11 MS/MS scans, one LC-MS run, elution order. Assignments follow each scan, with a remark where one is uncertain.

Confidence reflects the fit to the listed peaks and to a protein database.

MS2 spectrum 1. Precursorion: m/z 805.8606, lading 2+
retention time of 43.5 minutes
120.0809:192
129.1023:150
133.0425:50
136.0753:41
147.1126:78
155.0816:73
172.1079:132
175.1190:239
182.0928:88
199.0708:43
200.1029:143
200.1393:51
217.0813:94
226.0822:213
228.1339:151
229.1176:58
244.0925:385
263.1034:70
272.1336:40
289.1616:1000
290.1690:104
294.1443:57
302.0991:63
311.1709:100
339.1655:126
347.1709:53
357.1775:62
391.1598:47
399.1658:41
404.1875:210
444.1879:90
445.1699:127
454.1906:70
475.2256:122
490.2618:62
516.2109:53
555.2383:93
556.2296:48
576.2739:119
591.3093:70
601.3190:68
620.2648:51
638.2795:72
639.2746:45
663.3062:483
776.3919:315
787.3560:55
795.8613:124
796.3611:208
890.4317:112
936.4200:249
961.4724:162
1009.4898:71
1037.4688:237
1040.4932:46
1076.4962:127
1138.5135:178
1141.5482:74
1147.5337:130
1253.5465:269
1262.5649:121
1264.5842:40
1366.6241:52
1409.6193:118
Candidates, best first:
* QAFDADANGQTSIDR selected as M+2	strong
Backbone bonds with an ion: 10 of 14
Source protein: Uncharacterized protein (GL50803_005883, A8BKV3)
Protein's organism: Giardia intestinalis
Neutral mass: 1609.707 Da (M+2 peak)
Ions assigned:
120.0809:192 immonium F
129.1023:150 unknown
133.0425:50 unknown
136.0753:41 unknown
147.1126:78 unknown
155.0816:73 unknown
172.1079:132 a2
175.1190:239 y1
182.0928:88 b2-H2O
199.0708:43 unknown
200.1029:143 b2
200.1393:51 unknown
217.0813:94 unknown
226.0822:213 unknown
228.1339:151 unknown
229.1176:58 unknown
244.0925:385 unknown
263.1034:70 unknown
272.1336:40 y2-H2O
289.1616:1000 unknown
290.1690:104 unknown
294.1443:57 unknown
302.0991:63 int DAD
311.1709:100 unknown
339.1655:126 unknown
347.1709:53 b3
357.1775:62 unknown
391.1598:47 unknown
399.1658:41 unknown
404.1875:210 unknown
444.1879:90 b4-H2O
445.1699:127 b4-NH3
454.1906:70 unknown
475.2256:122 unknown
490.2618:62 y4
516.2109:53 b5-NH3
555.2383:93 unknown
556.2296:48 unknown
576.2739:119 unknown
591.3093:70 y5
601.3190:68 unknown
620.2648:51 unknown
638.2795:72 unknown
639.2746:45 unknown
663.3062:483 unknown
776.3919:315 y7
787.3560:55 unknown
795.8613:124 prec-H2O++
796.3611:208 prec-H2O++ isotope
890.4317:112 y8
936.4200:249 unknown
961.4724:162 y9
1009.4898:71 unknown
1037.4688:237 unknown
1040.4932:46 unknown
1076.4962:127 y10
1138.5135:178 unknown
1141.5482:74 unknown
1147.5337:130 y11
1253.5465:269 unknown
1262.5649:121 y12
1264.5842:40 unknown
1366.6241:52 unknown
1409.6193:118 y13

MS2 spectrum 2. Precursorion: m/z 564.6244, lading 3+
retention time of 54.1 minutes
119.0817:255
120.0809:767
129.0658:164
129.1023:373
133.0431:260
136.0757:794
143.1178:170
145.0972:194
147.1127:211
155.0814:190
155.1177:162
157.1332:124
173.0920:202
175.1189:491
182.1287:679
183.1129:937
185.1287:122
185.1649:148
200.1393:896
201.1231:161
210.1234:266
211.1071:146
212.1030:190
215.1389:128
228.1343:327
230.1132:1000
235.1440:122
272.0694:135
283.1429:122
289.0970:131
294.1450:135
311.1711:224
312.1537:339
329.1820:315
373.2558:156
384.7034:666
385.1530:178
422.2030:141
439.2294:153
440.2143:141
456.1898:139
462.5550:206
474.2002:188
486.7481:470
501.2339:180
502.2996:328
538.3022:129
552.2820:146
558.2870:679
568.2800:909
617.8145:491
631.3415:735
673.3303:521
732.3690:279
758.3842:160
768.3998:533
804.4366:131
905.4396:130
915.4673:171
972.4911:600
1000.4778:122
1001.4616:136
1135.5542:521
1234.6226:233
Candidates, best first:
* QVTQVYGFHEEVVR selected as M+1	very strong
Backbone bonds with an ion: 11 of 13
Source protein: Serine/threonine-protein phosphatase (GL50803_005010, A0A644FAU7)
Protein's organism: Giardia intestinalis
Neutral mass: 1690.851 Da (M+1 peak)
Ions assigned:
119.0817:255 unknown
120.0809:767 immonium F
129.0658:164 unknown
129.1023:373 unknown
133.0431:260 unknown
136.0757:794 immonium Y
143.1178:170 unknown
145.0972:194 unknown
147.1127:211 unknown
155.0814:190 unknown
155.1177:162 unknown
157.1332:124 unknown
173.0920:202 unknown
175.1189:491 y1
182.1287:679 unknown
183.1129:937 int VT-H2O
185.1287:122 unknown
185.1649:148 unknown
200.1393:896 a2
201.1231:161 int VT
210.1234:266 b2-H2O
211.1071:146 b2-NH3
212.1030:190 int TQ-H2O
215.1389:128 unknown
228.1343:327 b2
230.1132:1000 int TQ
235.1440:122 unknown
272.0694:135 unknown
283.1429:122 unknown
289.0970:131 unknown
294.1450:135 unknown
311.1711:224 b3-H2O
312.1537:339 b3-NH3
329.1820:315 b3
373.2558:156 y3
384.7034:666 y6++
385.1530:178 unknown
422.2030:141 unknown
439.2294:153 b4-H2O
440.2143:141 b4-NH3
456.1898:139 unknown
462.5550:206 unknown
474.2002:188 unknown
486.7481:470 y8++
501.2339:180 unknown
502.2996:328 y4
538.3022:129 b5-H2O
552.2820:146 unknown
558.2870:679 prec-H2O+++
568.2800:909 y9++
617.8145:491 y10++
631.3415:735 y5
673.3303:521 y11-NH3++
732.3690:279 y12++
758.3842:160 b7-H2O
768.3998:533 y6
804.4366:131 unknown
905.4396:130 unknown
915.4673:171 y7
972.4911:600 y8
1000.4778:122 unknown
1001.4616:136 unknown
1135.5542:521 y9
1234.6226:233 y10

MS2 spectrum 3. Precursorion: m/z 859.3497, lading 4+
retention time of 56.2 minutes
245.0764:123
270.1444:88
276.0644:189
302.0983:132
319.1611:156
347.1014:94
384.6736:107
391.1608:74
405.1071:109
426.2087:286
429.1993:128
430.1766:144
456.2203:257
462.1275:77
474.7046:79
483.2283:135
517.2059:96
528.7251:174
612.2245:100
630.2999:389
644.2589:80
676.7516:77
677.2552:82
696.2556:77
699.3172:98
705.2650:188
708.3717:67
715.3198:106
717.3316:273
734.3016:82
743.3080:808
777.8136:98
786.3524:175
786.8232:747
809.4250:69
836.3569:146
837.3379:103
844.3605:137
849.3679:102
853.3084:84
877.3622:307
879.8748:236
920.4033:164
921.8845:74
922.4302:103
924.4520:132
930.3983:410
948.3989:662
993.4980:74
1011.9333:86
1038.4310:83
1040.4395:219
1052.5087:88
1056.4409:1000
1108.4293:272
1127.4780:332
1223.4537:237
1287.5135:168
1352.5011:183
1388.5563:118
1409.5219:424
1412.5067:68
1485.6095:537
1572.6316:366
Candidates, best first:
* RGPDGFSC(+57.02)AC(+57.02)DEGYTSVSPTC(+57.02)APDEC(+57.02)VHDGK selected as M+3	very strong
Backbone bonds with an ion: 23 of 30
Neutral mass: 3433.370 Da (M+3 peak)
Ions assigned:
245.0764:123 int DE
270.1444:88 unknown
276.0644:189 int C(+57.02)D
302.0983:132 int DEG
319.1611:156 y3
347.1014:94 int AC(+57.02)D
384.6736:107 unknown
391.1608:74 unknown
405.1071:109 int C(+57.02)DE
426.2087:286 b4
429.1993:128 unknown
430.1766:144 b8-H2O++
456.2203:257 y4
462.1275:77 int C(+57.02)DEG
474.7046:79 b9++
483.2283:135 b5
517.2059:96 unknown
528.7251:174 y9++
612.2245:100 unknown
630.2999:389 b6
644.2589:80 y11++
676.7516:77 b12++
677.2552:82 b12++ isotope
696.2556:77 b13-H2O++
699.3172:98 b7-H2O
705.2650:188 b13++
708.3717:67 unknown
715.3198:106 y6
717.3316:273 b7
734.3016:82 y13-H2O++
743.3080:808 y13++
777.8136:98 y14-H2O++
786.3524:175 unknown
786.8232:747 y14++
809.4250:69 unknown
836.3569:146 y15++
837.3379:103 unknown
844.3605:137 y7
849.3679:102 a8
853.3084:84 unknown
877.3622:307 b8
879.8748:236 y16++
920.4033:164 a9
921.8845:74 y17-NH3++
922.4302:103 unknown
924.4520:132 unknown
930.3983:410 y17++
948.3989:662 b9
993.4980:74 unknown
1011.9333:86 y18++
1038.4310:83 y9-H2O
1040.4395:219 y19++
1052.5087:88 unknown
1056.4409:1000 y9
1108.4293:272 b10
1127.4780:332 y10
1223.4537:237 b11
1287.5135:168 y11
1352.5011:183 b12
1388.5563:118 y12
1409.5219:424 b13
1412.5067:68 unknown
1485.6095:537 y13
1572.6316:366 y14

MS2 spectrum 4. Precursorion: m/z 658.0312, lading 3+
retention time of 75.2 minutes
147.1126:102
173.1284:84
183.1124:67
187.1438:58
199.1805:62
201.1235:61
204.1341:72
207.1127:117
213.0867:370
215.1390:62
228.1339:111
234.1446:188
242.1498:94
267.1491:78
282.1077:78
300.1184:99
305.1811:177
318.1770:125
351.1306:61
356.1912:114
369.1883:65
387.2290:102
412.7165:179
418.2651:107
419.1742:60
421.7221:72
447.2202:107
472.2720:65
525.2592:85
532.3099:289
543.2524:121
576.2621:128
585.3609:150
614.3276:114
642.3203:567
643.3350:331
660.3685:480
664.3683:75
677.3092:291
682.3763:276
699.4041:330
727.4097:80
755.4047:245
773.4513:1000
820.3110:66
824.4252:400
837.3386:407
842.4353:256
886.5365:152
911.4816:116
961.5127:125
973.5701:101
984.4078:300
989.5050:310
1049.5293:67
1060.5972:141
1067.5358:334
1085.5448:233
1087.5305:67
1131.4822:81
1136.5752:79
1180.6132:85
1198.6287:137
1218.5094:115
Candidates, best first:
* KTLELNPDSSIIQNLASK selected as M+1	very strong
Backbone bonds with an ion: 13 of 17
Source protein: Heat shock protein 90 (GL50803_0098054, A0A644F9H9)
Protein's organism: Giardia intestinalis
Neutral mass: 1971.072 Da (M+1 peak)
Ions assigned:
147.1126:102 y1
173.1284:84 unknown
183.1124:67 unknown
187.1438:58 int TL-CO
199.1805:62 unknown
201.1235:61 y4-NH3++
204.1341:72 unknown
207.1127:117 unknown
213.0867:370 int PD
215.1390:62 int TL
228.1339:111 int LN
234.1446:188 y2
242.1498:94 int IQ
267.1491:78 unknown
282.1077:78 int PDS-H2O
300.1184:99 int PDS
305.1811:177 y3
318.1770:125 unknown
351.1306:61 unknown
356.1912:114 int IQN
369.1883:65 unknown
387.2290:102 y7++
412.7165:179 unknown
418.2651:107 y4
419.1742:60 unknown
421.7221:72 unknown
447.2202:107 unknown
472.2720:65 b4
525.2592:85 unknown
532.3099:289 y5
543.2524:121 unknown
576.2621:128 unknown
585.3609:150 b5
614.3276:114 unknown
642.3203:567 unknown
643.3350:331 y6-NH3
660.3685:480 y6
664.3683:75 unknown
677.3092:291 unknown
682.3763:276 b6-NH3
699.4041:330 b6
727.4097:80 unknown
755.4047:245 unknown
773.4513:1000 y7
820.3110:66 unknown
824.4252:400 unknown
837.3386:407 unknown
842.4353:256 unknown
886.5365:152 y8
911.4816:116 b8
961.5127:125 unknown
973.5701:101 y9
984.4078:300 unknown
989.5050:310 unknown
1049.5293:67 unknown
1060.5972:141 y10
1067.5358:334 b10-H2O
1085.5448:233 b10
1087.5305:67 unknown
1131.4822:81 unknown
1136.5752:79 unknown
1180.6132:85 b11-H2O
1198.6287:137 b11
1218.5094:115 unknown

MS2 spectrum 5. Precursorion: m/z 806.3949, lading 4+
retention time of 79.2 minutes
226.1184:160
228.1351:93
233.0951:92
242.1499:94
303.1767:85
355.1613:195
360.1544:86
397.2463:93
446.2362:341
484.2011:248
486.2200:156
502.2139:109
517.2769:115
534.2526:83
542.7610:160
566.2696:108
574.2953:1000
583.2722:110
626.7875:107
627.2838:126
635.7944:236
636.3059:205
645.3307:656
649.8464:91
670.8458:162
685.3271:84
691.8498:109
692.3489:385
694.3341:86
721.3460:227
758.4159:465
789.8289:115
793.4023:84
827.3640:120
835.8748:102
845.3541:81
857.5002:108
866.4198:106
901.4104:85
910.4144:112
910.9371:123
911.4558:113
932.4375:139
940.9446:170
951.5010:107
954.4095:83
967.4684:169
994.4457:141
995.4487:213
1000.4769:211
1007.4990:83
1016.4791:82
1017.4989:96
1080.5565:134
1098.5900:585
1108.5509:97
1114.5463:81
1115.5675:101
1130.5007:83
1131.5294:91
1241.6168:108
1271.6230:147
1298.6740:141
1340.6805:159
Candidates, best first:
* QHHDEPLNLADVEGDPLPQEEVIAGAPSSR selected as M+2	strong
Backbone bonds with an ion: 12 of 29
Source protein: Uncharacterized protein (GL50803_008726, A8BUF3)
Protein's organism: Giardia intestinalis
Neutral mass: 3221.550 Da (M+2 peak)
Ions assigned:
226.1184:160 int PQ
228.1351:93 int LN
233.0951:92 unknown
242.1499:94 int IAG
303.1767:85 unknown
355.1613:195 int PQE
360.1544:86 unknown
397.2463:93 unknown
446.2362:341 y4
484.2011:248 int PQEE
486.2200:156 b8++
502.2139:109 unknown
517.2769:115 y5
534.2526:83 b9-NH3++
542.7610:160 b9++
566.2696:108 unknown
574.2953:1000 y6
583.2722:110 int PQEEV
626.7875:107 b11-H2O++
627.2838:126 b11-NH3++
635.7944:236 b11++
636.3059:205 unknown
645.3307:656 y7
649.8464:91 unknown
670.8458:162 y13++
685.3271:84 b12++
691.8498:109 unknown
692.3489:385 unknown
694.3341:86 unknown
721.3460:227 unknown
758.4159:465 y8
789.8289:115 unknown
793.4023:84 unknown
827.3640:120 b15-NH3++
835.8748:102 b15++
845.3541:81 unknown
857.5002:108 unknown
866.4198:106 unknown
901.4104:85 unknown
910.4144:112 unknown
910.9371:123 unknown
911.4558:113 unknown
932.4375:139 b17-NH3++
940.9446:170 b17++
951.5010:107 unknown
954.4095:83 b8-NH3
967.4684:169 unknown
994.4457:141 unknown
995.4487:213 unknown
1000.4769:211 unknown
1007.4990:83 unknown
1016.4791:82 unknown
1017.4989:96 unknown
1080.5565:134 unknown
1098.5900:585 unknown
1108.5509:97 unknown
1114.5463:81 unknown
1115.5675:101 y11
1130.5007:83 unknown
1131.5294:91 unknown
1241.6168:108 unknown
1271.6230:147 unknown
1298.6740:141 unknown
1340.6805:159 y13

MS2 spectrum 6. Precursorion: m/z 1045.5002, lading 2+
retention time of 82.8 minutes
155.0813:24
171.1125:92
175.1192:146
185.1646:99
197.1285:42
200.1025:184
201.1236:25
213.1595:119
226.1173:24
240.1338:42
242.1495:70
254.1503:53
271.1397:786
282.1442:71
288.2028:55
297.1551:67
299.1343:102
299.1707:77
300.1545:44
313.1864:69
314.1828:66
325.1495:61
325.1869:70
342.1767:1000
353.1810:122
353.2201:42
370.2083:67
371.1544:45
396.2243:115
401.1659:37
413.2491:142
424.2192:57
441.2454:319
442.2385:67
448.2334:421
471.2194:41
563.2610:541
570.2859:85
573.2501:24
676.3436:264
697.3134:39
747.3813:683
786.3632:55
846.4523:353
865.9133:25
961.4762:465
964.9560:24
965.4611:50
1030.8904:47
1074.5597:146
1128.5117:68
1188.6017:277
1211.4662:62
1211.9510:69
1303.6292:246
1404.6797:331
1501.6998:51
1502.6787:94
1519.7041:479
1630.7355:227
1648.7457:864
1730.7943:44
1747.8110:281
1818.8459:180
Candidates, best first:
* AAQAVEDTDNLDVAIDC(+57.02)LR selected as M+1	very strong
Backbone bonds with an ion: 16 of 18
Neutral mass: 2088.986 Da (M+1 peak)
Ions assigned:
155.0813:24 unknown
171.1125:92 int AV
175.1192:146 y1
185.1646:99 unknown
197.1285:42 unknown
200.1025:184 int AQ
201.1236:25 unknown
213.1595:119 unknown
226.1173:24 unknown
240.1338:42 unknown
242.1495:70 unknown
254.1503:53 unknown
271.1397:786 b3
282.1442:71 int AVE-H2O
288.2028:55 y2
297.1551:67 unknown
299.1343:102 unknown
299.1707:77 int QAV
300.1545:44 int AVE
313.1864:69 unknown
314.1828:66 a4
325.1495:61 b4-NH3
325.1869:70 unknown
342.1767:1000 b4
353.1810:122 unknown
353.2201:42 unknown
370.2083:67 int AQAV
371.1544:45 unknown
396.2243:115 unknown
401.1659:37 unknown
413.2491:142 a5
424.2192:57 b5-NH3
441.2454:319 b5
442.2385:67 unknown
448.2334:421 y3
471.2194:41 unknown
563.2610:541 y4
570.2859:85 b6
573.2501:24 unknown
676.3436:264 y5
697.3134:39 unknown
747.3813:683 y6
786.3632:55 b8
846.4523:353 y7
865.9133:25 unknown
961.4762:465 y8
964.9560:24 y17-H2O++
965.4611:50 y17-H2O++ isotope
1030.8904:47 unknown
1074.5597:146 y9
1128.5117:68 b11
1188.6017:277 y10
1211.4662:62 unknown
1211.9510:69 unknown
1303.6292:246 y11
1404.6797:331 y12
1501.6998:51 y13-H2O
1502.6787:94 y13-NH3
1519.7041:479 y13
1630.7355:227 y14-H2O
1648.7457:864 y14
1730.7943:44 y15-NH3
1747.8110:281 y15
1818.8459:180 y16

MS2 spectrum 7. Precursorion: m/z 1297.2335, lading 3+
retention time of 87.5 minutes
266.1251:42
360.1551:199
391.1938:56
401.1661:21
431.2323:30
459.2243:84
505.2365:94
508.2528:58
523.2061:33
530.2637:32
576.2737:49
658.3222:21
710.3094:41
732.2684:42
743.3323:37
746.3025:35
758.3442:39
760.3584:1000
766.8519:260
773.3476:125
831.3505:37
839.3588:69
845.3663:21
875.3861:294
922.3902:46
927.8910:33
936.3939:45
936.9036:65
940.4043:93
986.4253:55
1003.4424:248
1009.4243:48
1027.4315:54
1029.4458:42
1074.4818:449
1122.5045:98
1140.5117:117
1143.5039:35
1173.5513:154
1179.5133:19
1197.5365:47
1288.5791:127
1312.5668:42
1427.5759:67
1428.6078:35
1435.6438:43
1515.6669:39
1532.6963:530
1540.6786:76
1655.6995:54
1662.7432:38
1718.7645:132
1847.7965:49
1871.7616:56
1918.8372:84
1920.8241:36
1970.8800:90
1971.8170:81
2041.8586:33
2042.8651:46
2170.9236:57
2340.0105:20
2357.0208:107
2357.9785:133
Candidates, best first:
* GHALESDETSLGDDLDTDVAEGEPFDVAQDPSANSER selected as M+1	very strong
Backbone bonds with an ion: 26 of 36
Source protein: Heat shock protein 70 (GL50803_0017432, A8BD15)
Protein's organism: Giardia intestinalis
Neutral mass: 3888.679 Da (M+1 peak)
Ions assigned:
266.1251:42 b3
360.1551:199 int PFD
391.1938:56 y3
401.1661:21 int LGDD
431.2323:30 unknown
459.2243:84 int PFDV
505.2365:94 y4
508.2528:58 b5
523.2061:33 unknown
530.2637:32 int PFDVA
576.2737:49 y5
658.3222:21 int PFDVAQ
710.3094:41 b7
732.2684:42 unknown
743.3323:37 y7-NH3
746.3025:35 unknown
758.3442:39 y14-NH3++
760.3584:1000 y7
766.8519:260 y14++
773.3476:125 unknown
831.3505:37 unknown
839.3588:69 b8
845.3663:21 unknown
875.3861:294 y8
922.3902:46 b9-H2O
927.8910:33 unknown
936.3939:45 b18++
936.9036:65 b18++ isotope
940.4043:93 b9
986.4253:55 y9-NH3
1003.4424:248 y9
1009.4243:48 b10-H2O
1027.4315:54 b10
1029.4458:42 unknown
1074.4818:449 y10
1122.5045:98 b11-H2O
1140.5117:117 b11
1143.5039:35 unknown
1173.5513:154 y11
1179.5133:19 unknown
1197.5365:47 b12
1288.5791:127 y12
1312.5668:42 b13
1427.5759:67 unknown
1428.6078:35 unknown
1435.6438:43 y13
1515.6669:39 y14-NH3
1532.6963:530 y14
1540.6786:76 b15
1655.6995:54 b16
1662.7432:38 unknown
1718.7645:132 y16
1847.7965:49 y17
1871.7616:56 b18
1918.8372:84 y18
1920.8241:36 unknown
1970.8800:90 unknown
1971.8170:81 unknown
2041.8586:33 unknown
2042.8651:46 unknown
2170.9236:57 b21
2340.0105:20 unknown
2357.0208:107 unknown
2357.9785:133 unknown

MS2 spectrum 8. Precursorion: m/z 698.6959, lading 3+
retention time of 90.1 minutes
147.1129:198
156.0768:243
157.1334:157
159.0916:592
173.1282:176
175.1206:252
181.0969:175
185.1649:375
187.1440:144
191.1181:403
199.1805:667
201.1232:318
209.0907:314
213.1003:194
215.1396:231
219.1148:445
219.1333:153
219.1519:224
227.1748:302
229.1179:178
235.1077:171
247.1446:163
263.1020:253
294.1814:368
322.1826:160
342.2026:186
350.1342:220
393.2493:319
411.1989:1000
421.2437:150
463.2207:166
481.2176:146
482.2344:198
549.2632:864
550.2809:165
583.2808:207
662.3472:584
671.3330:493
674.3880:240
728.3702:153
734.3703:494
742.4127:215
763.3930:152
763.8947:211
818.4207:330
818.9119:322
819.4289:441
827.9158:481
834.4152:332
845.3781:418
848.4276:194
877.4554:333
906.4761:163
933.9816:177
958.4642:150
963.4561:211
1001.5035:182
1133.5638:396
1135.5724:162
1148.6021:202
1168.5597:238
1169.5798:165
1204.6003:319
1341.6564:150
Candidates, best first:
* EPIVEAIHAGLEC(+57.02)GEIISR selected as M+1	moderate
* EPLVEAIHAGLEC(+57.02)GEIISR selected as M+1	very weak
Leucine and isoleucine cannot be told apart here.
Neutral mass: 2093.066 Da (M+1 peak)
Ions assigned for the first candidate:
147.1129:198 unknown
156.0768:243 unknown
157.1334:157 unknown
159.0916:592 unknown
173.1282:176 unknown
175.1206:252 y1
181.0969:175 unknown
185.1649:375 unknown
187.1440:144 unknown
191.1181:403 unknown
199.1805:667 unknown
201.1232:318 unknown
209.0907:314 b2-H2O
213.1003:194 unknown
215.1396:231 unknown
219.1148:445 unknown
219.1333:153 unknown
219.1519:224 unknown
227.1748:302 unknown
229.1179:178 unknown
235.1077:171 unknown
247.1446:163 unknown
263.1020:253 unknown
294.1814:368 unknown
322.1826:160 unknown
342.2026:186 int IVE
350.1342:220 unknown
393.2493:319 unknown
411.1989:1000 unknown
421.2437:150 b4-H2O
463.2207:166 unknown
481.2176:146 unknown
482.2344:198 y8++
549.2632:864 unknown
550.2809:165 b5-H2O
583.2808:207 unknown
662.3472:584 unknown
671.3330:493 y12++
674.3880:240 y6
728.3702:153 unknown
734.3703:494 unknown
742.4127:215 unknown
763.3930:152 y14++
763.8947:211 y14++ isotope
818.4207:330 unknown
818.9119:322 y15-H2O++
819.4289:441 unknown
827.9158:481 y15++
834.4152:332 y7
845.3781:418 unknown
848.4276:194 unknown
877.4554:333 y16++
906.4761:163 unknown
933.9816:177 y17++
958.4642:150 unknown
963.4561:211 y8
1001.5035:182 unknown
1133.5638:396 y10
1135.5724:162 unknown
1148.6021:202 unknown
1168.5597:238 unknown
1169.5798:165 unknown
1204.6003:319 y11
1341.6564:150 y12

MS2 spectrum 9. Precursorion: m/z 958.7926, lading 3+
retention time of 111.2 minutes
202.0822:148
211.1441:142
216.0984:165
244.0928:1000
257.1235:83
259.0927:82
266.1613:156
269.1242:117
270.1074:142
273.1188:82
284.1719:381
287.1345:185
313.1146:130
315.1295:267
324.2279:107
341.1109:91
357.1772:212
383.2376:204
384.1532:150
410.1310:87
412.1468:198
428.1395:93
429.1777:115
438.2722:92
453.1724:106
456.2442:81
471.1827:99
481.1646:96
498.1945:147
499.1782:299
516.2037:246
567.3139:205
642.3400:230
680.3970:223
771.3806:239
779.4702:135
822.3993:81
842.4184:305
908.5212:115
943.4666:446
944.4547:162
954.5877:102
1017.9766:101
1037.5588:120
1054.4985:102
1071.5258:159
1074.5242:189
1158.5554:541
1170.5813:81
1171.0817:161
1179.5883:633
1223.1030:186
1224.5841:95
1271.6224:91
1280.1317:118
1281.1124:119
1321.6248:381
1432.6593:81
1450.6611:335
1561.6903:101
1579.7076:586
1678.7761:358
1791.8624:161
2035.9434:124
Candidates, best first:
* GDAANSPILNELVEEYSQTAEC(+57.02)VVHK selected as M+1	very strong
Backbone bonds with an ion: 19 of 25
Source protein: FAD/FMN dependent oxidoreductase (GL50803_009719, A8B5M1)
Protein's organism: Giardia intestinalis
Neutral mass: 2873.356 Da (M+1 peak)
Ions assigned:
202.0822:148 int NS
211.1441:142 int PI
216.0984:165 a3
244.0928:1000 b3
257.1235:83 int AAN
259.0927:82 int EE
266.1613:156 y2-H2O
269.1242:117 unknown
270.1074:142 unknown
273.1188:82 int ANS
284.1719:381 y2
287.1345:185 a4
313.1146:130 unknown
315.1295:267 b4
324.2279:107 int PIL
341.1109:91 unknown
357.1772:212 int LNE
383.2376:204 y3
384.1532:150 unknown
410.1310:87 unknown
412.1468:198 b5-NH3
428.1395:93 unknown
429.1777:115 b5
438.2722:92 int PILN
453.1724:106 unknown
456.2442:81 int NELV
471.1827:99 unknown
481.1646:96 unknown
498.1945:147 b6-H2O
499.1782:299 b6-NH3
516.2037:246 b6
567.3139:205 int PILNE
642.3400:230 y5
680.3970:223 int PILNEL
771.3806:239 y6
779.4702:135 unknown
822.3993:81 b9-NH3
842.4184:305 y7
908.5212:115 unknown
943.4666:446 y8
944.4547:162 unknown
954.5877:102 unknown
1017.9766:101 y17++
1037.5588:120 unknown
1054.4985:102 y9-NH3
1071.5258:159 y9
1074.5242:189 y18++
1158.5554:541 y10
1170.5813:81 y20-H2O++
1171.0817:161 y20-NH3++
1179.5883:633 y20++
1223.1030:186 y21++
1224.5841:95 unknown
1271.6224:91 y22-NH3++
1280.1317:118 y22++
1281.1124:119 unknown
1321.6248:381 y11
1432.6593:81 y12-H2O
1450.6611:335 y12
1561.6903:101 y13-H2O
1579.7076:586 y13
1678.7761:358 y14
1791.8624:161 y15
2035.9434:124 unknown

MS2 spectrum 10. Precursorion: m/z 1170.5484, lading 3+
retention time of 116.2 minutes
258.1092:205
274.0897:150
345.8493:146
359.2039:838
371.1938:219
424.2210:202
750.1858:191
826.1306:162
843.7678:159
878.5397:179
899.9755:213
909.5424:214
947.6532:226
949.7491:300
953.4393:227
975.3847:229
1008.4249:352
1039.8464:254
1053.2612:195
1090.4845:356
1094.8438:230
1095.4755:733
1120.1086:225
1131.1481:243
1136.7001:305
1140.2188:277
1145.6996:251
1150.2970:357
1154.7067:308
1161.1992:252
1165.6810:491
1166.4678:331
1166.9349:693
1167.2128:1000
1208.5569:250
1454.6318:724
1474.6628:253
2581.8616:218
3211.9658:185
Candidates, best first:
* EQLAADPEVHLSSYSSQLVDMISSC(+57.02)LSSDPSR selected as M+1	strong
Backbone bonds with an ion: 8 of 31
Source protein: Kinase, NEK (GL50803_00102034, A8BJ55)
Protein's organism: Giardia intestinalis
Neutral mass: 3508.623 Da (M+1 peak)
Ions assigned:
258.1092:205 b2
274.0897:150 unknown
345.8493:146 unknown
359.2039:838 y3
371.1938:219 b3
424.2210:202 b4-H2O
750.1858:191 unknown
826.1306:162 unknown
843.7678:159 unknown
878.5397:179 unknown
899.9755:213 unknown
909.5424:214 unknown
947.6532:226 unknown
949.7491:300 unknown
953.4393:227 unknown
975.3847:229 unknown
1008.4249:352 y9
1039.8464:254 unknown
1053.2612:195 unknown
1090.4845:356 unknown
1094.8438:230 unknown
1095.4755:733 y10
1120.1086:225 unknown
1131.1481:243 unknown
1136.7001:305 unknown
1140.2188:277 unknown
1145.6996:251 unknown
1150.2970:357 unknown
1154.7067:308 unknown
1161.1992:252 unknown
1165.6810:491 unknown
1166.4678:331 unknown
1166.9349:693 unknown
1167.2128:1000 unknown
1208.5569:250 y11
1454.6318:724 y13
1474.6628:253 b27++
2581.8616:218 unknown
3211.9658:185 unknown

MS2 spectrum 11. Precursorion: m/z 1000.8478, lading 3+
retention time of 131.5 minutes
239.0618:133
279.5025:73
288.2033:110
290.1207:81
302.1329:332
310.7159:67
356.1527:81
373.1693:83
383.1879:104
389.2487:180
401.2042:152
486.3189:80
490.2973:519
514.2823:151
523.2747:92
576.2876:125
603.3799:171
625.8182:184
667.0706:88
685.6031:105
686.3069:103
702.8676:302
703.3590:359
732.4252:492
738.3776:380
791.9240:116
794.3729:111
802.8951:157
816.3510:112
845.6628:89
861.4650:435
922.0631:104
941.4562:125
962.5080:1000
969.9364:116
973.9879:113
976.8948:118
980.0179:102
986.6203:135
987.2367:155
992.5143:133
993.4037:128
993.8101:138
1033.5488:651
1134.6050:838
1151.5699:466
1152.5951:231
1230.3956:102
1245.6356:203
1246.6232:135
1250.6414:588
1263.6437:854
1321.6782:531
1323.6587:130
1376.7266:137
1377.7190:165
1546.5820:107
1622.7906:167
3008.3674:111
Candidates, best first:
* DATLLVQHSADVATAEIETATEEITTLR selected as M+2	very strong
Backbone bonds with an ion: 16 of 27
Source protein: Uncharacterized protein (GL50803_0014963, A8B519)
Protein's organism: Giardia intestinalis
Neutral mass: 2999.522 Da (M+2 peak)
Ions assigned:
239.0618:133 unknown
279.5025:73 unknown
288.2033:110 y2
290.1207:81 unknown
302.1329:332 int TAE
310.7159:67 unknown
356.1527:81 unknown
373.1693:83 int SADV
383.1879:104 b4-H2O
389.2487:180 y3
401.2042:152 b4
486.3189:80 unknown
490.2973:519 y4
514.2823:151 b5
523.2747:92 unknown
576.2876:125 b11++
603.3799:171 y5
625.8182:184 b12++
667.0706:88 unknown
685.6031:105 unknown
686.3069:103 unknown
702.8676:302 b14-H2O++
703.3590:359 b14-NH3++
732.4252:492 y6
738.3776:380 b15-H2O++
791.9240:116 unknown
794.3729:111 unknown
802.8951:157 b16-H2O++
816.3510:112 unknown
845.6628:89 unknown
861.4650:435 y7
922.0631:104 unknown
941.4562:125 unknown
962.5080:1000 y8
969.9364:116 unknown
973.9879:113 unknown
976.8948:118 unknown
980.0179:102 unknown
986.6203:135 unknown
987.2367:155 unknown
992.5143:133 unknown
993.4037:128 unknown
993.8101:138 unknown
1033.5488:651 y9
1134.6050:838 y10
1151.5699:466 b11
1152.5951:231 unknown
1230.3956:102 unknown
1245.6356:203 y11-H2O
1246.6232:135 y11-NH3
1250.6414:588 b12
1263.6437:854 y11
1321.6782:531 b13
1323.6587:130 unknown
1376.7266:137 y12
1377.7190:165 y12 isotope
1546.5820:107 unknown
1622.7906:167 b16
3008.3674:111 unknown

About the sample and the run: Biological source: Giardia lamblia ATCC 50803. The sample: material: trophozoite cells; medium: TYI-S-33; strain: WB-C6; genotype: parental, metronidazole sensitive. Enzyme used for proteolysis: trypsin. Fragmentation by HCD; spectra measured on Q Exactive Plus.